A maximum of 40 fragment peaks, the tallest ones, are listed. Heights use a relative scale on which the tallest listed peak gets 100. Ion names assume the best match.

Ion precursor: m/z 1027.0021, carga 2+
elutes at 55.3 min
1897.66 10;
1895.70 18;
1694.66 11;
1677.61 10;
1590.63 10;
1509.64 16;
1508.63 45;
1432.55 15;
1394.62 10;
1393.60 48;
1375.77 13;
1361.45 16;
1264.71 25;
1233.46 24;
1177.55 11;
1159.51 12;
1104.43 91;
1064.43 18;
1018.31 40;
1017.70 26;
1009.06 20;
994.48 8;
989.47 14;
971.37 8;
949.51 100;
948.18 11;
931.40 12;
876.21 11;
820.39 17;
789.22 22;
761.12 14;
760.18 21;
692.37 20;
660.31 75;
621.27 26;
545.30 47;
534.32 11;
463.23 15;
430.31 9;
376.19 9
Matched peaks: 376.19 -> y1 +K[TMT6plex], 463.23 -> y2 +S, 534.32 -> y3 +A, 621.27 -> y4 +S, 692.37 -> y5 +A, 820.39 -> y6 +Q, 949.51 -> y7 +E, 1064.43 -> y8 +D, 1177.55 -> y9 +L, 1264.71 -> y10 +S, 1393.60 -> y11 +E, 1508.63 -> y12 +D, 1694.66 -> y14 +AD, 430.31 -> b2 +[TMT6plex]-EA, 545.30 -> b3 +D, 660.31 -> b4 +D, 789.22 -> b5 +E, 876.21 -> b6 +S, 989.47 -> b7 +L, 1104.43 -> b8 +D, 1233.46 -> b9 +E, 1361.45 -> b10 +Q, 1432.55 -> b11 +A, 1590.63 -> b13 +SA, 1677.61 -> b14 +S, 931.40 -> y7-H2O, 1159.51 -> y9-H2O, 971.37 -> b7-H2O, 1018.31 -> precursor-H2O²⁺, 1394.62 -> y11 13C, 1509.64 -> y12 13C
Candidates: {"[TMT6plex]-EADDESLDEQASASK[TMT6plex]": "99%"}
PTMs: a TMT 6/10/11-plex tag on the N-terminus and a TMT 6/10/11-plex tag on K15
Elemental formula: C78[13C]8H139N19[15N]2O36
Theoretical neutral mass: 2051.9901 Da
Bond coverage: 14 of 14
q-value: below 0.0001
Protein: Cdc42 effector protein 4 (Cdc42ep4, Q9JM96)
Position in protein: 59-73
Precursor neutral mass: 2051.990 Da

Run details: The origin of the sample is Mus musculus. Lysates acetone precipitated, reduced, alkylated, trypsin digested, TMT labelled and mixed, high pH reversed-phase fractionated into 24 concatenated fractions; nanoLC C18 on Orbitrap Fusion Lumos in SPS-MS3 mode. Cleaved with trypsin. The spectra were recorded with CID fragmentation. Fragments were measured at unit resolution, so match them within 0.5 m/z.